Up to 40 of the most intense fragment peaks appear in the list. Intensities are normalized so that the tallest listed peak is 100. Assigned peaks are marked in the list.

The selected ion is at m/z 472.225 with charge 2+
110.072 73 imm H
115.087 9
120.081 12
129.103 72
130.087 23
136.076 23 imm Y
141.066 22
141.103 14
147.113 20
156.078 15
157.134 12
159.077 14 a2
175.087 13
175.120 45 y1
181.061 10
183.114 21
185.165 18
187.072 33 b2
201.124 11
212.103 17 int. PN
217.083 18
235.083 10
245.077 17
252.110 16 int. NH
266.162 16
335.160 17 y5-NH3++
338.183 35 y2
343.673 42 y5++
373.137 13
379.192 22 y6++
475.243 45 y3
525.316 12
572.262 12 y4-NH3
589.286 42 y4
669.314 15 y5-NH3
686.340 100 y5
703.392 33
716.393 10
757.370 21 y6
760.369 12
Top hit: ADAPNHYR (prob. 0.99)
Elemental formula: C40H58N14O13
Calculated mass: 942.4308 Da
Share of listed intensity explained: 58%
Cleavages seen: 6 of 7
Protein: TBC1 domain family member 22B (TBC1D22B, Q9NU19)
Location: 497-504
Species: Homo sapiens
Neutral mass: 942.435 Da
Order not fixed by the main ion series: A1-D2

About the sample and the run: The sample was prepared from Homo sapiens. Precursor fragmentation: HCD.